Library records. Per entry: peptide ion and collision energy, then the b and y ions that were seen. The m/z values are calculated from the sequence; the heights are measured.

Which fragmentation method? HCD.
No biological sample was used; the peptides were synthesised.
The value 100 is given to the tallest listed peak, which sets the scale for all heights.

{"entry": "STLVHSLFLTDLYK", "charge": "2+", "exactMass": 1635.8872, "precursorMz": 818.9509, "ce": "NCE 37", "mzs": [1335.731, 1327.726, 1236.662, 1214.642, 1099.615, 1012.571, 998.567, 899.487, 885.483, 752.419, 738.414, 639.335, 625.330, 618.835, 538.298, 443.245, 423.260, 401.239, 310.176, 302.171, 189.087, 147.113], "intensities": [4, 4, 23, 25, 40, 19, 15, 35, 38, 21, 23, 33, 38, 19, 65, 13, 38, 13, 100, 58, 46, 83], "ion": ["y11", "b12", "y10", "b11", "b10", "y8", "b9", "y7", "b8", "y6", "b7", "y5", "b6", "y10(2+)", "b5", "b8(2+)", "y3", "b4", "y2", "b3", "b2", "y1"]}

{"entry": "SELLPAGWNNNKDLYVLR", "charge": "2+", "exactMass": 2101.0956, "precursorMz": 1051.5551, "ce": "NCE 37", "mzs": [1772.944, 1659.860, 1562.807, 1491.770, 1434.749, 1248.670, 1134.627, 1020.584, 906.541, 830.434, 781.907, 778.446, 746.389, 717.878, 663.419, 624.838, 550.335, 387.271, 330.166, 288.203, 217.082, 175.119], "intensities": [1, 26, 5, 5, 4, 12, 7, 6, 6, 11, 3, 12, 5, 1, 35, 2, 8, 6, 44, 6, 100, 12], "ion": ["y15", "y14", "y13", "y12", "y11", "y10", "y9", "y8", "y7", "y14(2+)", "y13(2+)", "y6", "y12(2+)", "y11(2+)", "y5", "y10(2+)", "y4", "y3", "b3", "y2", "b2", "y1"]}

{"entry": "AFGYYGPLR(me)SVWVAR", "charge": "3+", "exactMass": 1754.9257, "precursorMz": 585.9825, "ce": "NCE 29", "mzs": [842.952, 769.417, 740.907, 717.404, 659.375, 577.843, 549.333, 531.304, 276.134, 219.113, 175.119], "intensities": [4, 100, 12, 1, 43, 25, 5, 2, 7, 11, 2], "ion": ["y14(2+)", "y13(2+)", "y12(2+)", "y6", "y11(2+)", "y10(2+)", "y9(2+)", "y4", "b3", "b2", "y1"]}

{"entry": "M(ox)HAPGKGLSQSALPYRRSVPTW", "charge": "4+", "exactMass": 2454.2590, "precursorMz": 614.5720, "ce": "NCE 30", "mzs": [1050.571, 1002.045, 909.487, 880.976, 824.434, 780.918, 770.082, 724.396, 717.381, 716.888, 700.716, 673.372, 668.366, 649.358, 510.213, 404.710, 403.198, 356.139, 285.102], "intensities": [5, 5, 24, 5, 48, 24, 10, 86, 29, 38, 100, 10, 10, 5, 5, 10, 5, 43, 52], "ion": ["y19(2+)", "y18(2+)", "y16(2+)", "y15(2+)", "y14(2+)", "y13(2+)", "y21(3+)", "y20(3+)", "b20(3+)", "y12(2+)", "y19(3+)", "y11(2+)", "y18(3+)", "y17(3+)", "b5", "b8(2+)", "y3", "b3", "b2"]}

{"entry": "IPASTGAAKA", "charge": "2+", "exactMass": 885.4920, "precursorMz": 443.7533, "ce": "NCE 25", "mzs": [773.415, 676.362, 669.357, 605.325, 527.282, 518.293, 417.246, 399.229, 387.211, 369.213, 282.181, 218.150, 211.144], "intensities": [19, 14, 5, 6, 14, 2, 2, 3, 100, 1, 2, 2, 5], "ion": ["y9", "y8", "b8", "y7", "b6", "y6", "y5", "b9(2+)", "y9(2+)", "b4", "b3", "y2", "b2"]}

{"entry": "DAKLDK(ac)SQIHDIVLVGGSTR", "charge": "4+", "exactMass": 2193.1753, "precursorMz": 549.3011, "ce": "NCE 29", "mzs": [1041.557, 809.944, 753.402, 713.383, 703.867, 689.394, 647.325, 611.335, 589.812, 577.320, 576.310, 543.277, 521.282, 477.242, 428.250, 420.220, 363.199, 288.659, 276.167, 175.119], "intensities": [2, 23, 66, 2, 50, 6, 29, 2, 4, 6, 27, 2, 2, 100, 2, 16, 4, 10, 2, 3], "ion": ["b9", "b14(2+)", "b13(2+)", "b6", "b12(2+)", "y7", "b11(2+)", "b17(3+)", "b10(2+)", "y11(2+)", "y6", "b5", "b9(2+)", "y5", "b4", "y4", "y3", "y6(2+)", "y2", "y1"]}

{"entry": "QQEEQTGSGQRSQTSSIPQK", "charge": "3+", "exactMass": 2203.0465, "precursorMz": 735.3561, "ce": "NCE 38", "mzs": [975.511, 974.472, 909.951, 845.429, 781.400, 760.420, 730.876, 702.365, 659.372, 658.849, 485.308, 386.167, 372.224, 275.171, 257.124, 147.113], "intensities": [2, 2, 1, 3, 8, 3, 8, 3, 4, 3, 3, 2, 100, 10, 5, 9], "ion": ["y9", "y18(2+)", "y17(2+)", "y16(2+)", "y15(2+)", "y7", "y14(2+)", "y13(2+)", "y6", "y12(2+)", "y4", "b3", "y3", "y2", "b2", "y1"]}